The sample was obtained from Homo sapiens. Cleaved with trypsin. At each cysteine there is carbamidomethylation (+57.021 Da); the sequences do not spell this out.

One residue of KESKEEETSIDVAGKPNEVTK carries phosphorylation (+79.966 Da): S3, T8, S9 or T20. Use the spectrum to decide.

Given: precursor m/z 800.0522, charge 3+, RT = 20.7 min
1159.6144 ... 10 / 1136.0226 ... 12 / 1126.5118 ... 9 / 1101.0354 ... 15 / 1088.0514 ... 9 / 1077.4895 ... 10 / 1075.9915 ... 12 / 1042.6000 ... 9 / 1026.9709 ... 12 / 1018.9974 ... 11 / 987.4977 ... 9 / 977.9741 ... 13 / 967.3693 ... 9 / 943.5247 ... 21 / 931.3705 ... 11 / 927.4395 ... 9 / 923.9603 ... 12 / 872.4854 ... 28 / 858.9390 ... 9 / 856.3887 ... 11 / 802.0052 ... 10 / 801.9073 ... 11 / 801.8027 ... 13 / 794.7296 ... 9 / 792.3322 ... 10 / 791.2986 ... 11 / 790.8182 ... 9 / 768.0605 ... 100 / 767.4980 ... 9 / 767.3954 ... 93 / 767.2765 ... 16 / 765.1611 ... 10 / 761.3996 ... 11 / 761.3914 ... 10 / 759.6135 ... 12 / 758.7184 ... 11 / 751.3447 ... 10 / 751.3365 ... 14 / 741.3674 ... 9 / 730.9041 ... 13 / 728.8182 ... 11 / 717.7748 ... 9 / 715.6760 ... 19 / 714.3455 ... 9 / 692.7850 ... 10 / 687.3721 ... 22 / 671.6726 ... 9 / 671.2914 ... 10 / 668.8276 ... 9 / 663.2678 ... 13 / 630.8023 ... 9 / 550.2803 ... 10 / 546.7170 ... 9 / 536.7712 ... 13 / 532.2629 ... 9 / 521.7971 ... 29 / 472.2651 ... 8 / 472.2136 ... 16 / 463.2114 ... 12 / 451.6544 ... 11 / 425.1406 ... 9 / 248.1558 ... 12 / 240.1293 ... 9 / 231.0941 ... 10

S3 is the modified position, so the peptide reads KES[+79.9663]KEEETSIDVAGKPNEVTK. b3 at 425.1406, y16++ at 858.9390 and y18++ at 987.4977: consistent with S3, not with T8. When tested against b3 at 425.1406, y16++ at 858.9390 and y18++ at 987.4977, the placement at S3 holds and the placement at S9 does not. The assignment to S3 agrees with y10++ at 521.7971, y6 at 687.3721 and y8 at 872.4854, while the assignment to T20 does not.

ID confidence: 90%
Annotation:
248.1558	y2 +TK
687.3721	y6
872.4854	y8 +GK
943.5247	y9 +A
472.2651	y9++
1042.6000	y10 +V
521.7971	y10++
858.9390	y16++
987.4977	y18++ +KE
425.1406	b3 +KES[+79.9663]
792.3322	b14++
856.3887	b15++ +K
1075.9915	b19++
1126.5118	b20++ +T
472.2136	b8-H3PO4++
767.3954	p-H3PO4+++